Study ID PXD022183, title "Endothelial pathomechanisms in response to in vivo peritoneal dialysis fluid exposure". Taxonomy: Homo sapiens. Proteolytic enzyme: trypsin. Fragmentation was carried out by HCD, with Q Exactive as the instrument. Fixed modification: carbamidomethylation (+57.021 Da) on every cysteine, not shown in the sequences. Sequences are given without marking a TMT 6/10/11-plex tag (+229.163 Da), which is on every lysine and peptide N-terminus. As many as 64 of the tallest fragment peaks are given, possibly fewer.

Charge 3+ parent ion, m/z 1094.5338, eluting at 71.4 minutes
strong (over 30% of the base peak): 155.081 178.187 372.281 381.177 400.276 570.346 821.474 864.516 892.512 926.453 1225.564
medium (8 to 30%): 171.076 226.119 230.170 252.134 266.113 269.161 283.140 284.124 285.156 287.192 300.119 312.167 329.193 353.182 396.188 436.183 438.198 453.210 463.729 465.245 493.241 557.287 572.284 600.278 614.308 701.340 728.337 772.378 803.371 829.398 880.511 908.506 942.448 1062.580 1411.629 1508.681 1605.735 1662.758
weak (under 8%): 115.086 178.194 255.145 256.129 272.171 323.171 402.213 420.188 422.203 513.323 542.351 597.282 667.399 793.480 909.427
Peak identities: 272.171: y2, 329.193: y3, 557.287: y5, 614.308: y6, 701.340: y7, 772.378: y8, 829.398: y9, 926.453: y10, 463.729: y10++, 1225.564: y13, 1411.629: y15, 1508.681: y16, 1605.735: y17, 803.371: y17++, 1662.758: y18, 287.192: b1, 400.276: b2, 513.323: b3, 570.346: b4, 667.399: b5, 821.474: b7, 892.512: b8, 1062.580: b10, 255.145: y2-NH3, 312.167: y3-NH3, 597.282: y6-NH3, 909.427: y10-NH3, 372.281: a2, 542.351: a4, 793.480: a7, 864.516: a8, 155.081: int(GP), 171.076: int(P[Oxidation]G), 226.119: int(PQ), 252.134: int(GPP), 266.113: int(PGE-H2O), 283.140: int(GPQ), 284.124: int(PGE), 300.119: int(GEP[Oxidation]), 323.171: int(PPGA), 381.177: int(PPGE), 396.188: int(P[Oxidation]GPQ), 422.203: int(P[Oxidation]GPPG), 453.210: int(P[Oxidation]GPQG), 493.241: int(P[Oxidation]GPPGA), 600.278: int(P[Oxidation]GPQGF), 230.170: tag ion
Proposed peptides:
1. GLP[Oxidation]GPPGAP[Oxidation]GPQGFQGPPGEP[Oxidation]GEPGASGPMGPR: moderate, 75%
Measured neutral mass: 3280.580 Da